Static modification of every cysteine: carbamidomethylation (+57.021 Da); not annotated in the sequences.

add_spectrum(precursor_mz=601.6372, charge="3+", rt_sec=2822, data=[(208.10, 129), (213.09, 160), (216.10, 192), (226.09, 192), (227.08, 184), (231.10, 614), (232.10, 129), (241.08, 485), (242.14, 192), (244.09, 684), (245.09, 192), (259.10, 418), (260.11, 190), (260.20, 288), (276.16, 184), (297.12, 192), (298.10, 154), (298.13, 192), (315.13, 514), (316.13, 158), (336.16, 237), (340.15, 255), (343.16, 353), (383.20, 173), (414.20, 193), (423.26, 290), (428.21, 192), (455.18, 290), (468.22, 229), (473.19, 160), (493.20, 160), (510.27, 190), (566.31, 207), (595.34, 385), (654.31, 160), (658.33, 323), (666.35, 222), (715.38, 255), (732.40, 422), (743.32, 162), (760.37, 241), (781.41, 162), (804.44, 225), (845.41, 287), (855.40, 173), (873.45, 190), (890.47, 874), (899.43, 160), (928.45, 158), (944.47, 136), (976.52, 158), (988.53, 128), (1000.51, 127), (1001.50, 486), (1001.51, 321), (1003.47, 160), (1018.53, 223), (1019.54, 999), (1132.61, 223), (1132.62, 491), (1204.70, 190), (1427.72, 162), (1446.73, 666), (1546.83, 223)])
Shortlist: {"EEVDQAIQSAHTAYLK": "99%"}
PTMs: none
Molecular formula: C78H123N21O28
Calculated monoisotopic mass: 1801.8846 Da
Mass error: +2.8 ppm
Explained intensity: 40%
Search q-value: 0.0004
Precursor neutral mass: 1801.890 Da
Assignments: 231.10 (a2), 241.08 (b2-H2O), 259.10 (b2), 260.20 (y2), 336.16 (int TAY), 340.15 (b3-H2O), 343.16 (int VDQ), 423.26 (y3), 428.21 (int DQAI), 455.18 (b4-H2O), 473.19 (b4), 566.31 (y10++), 595.34 (y5), 715.38 (y6-NH3), 732.40 (y6), 873.45 (y8-NH3), 890.47 (y8), 1000.51 (y9-H2O), 1001.50 (y9-NH3), 1018.53 (y9), 1427.72 (y13-H2O)

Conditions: Origin (species): Oncorhynchus mykiss. Recorded for this sample: material: posterior intestinal mucosa; treatment: Yersinia ruckeri biotype 1 (CSF007-82) bath exposure; time: 3 days post exposure; extract: FASP tryptic digest. The proteins underwent trypsin digestion. Measured on TripleTOF 5600.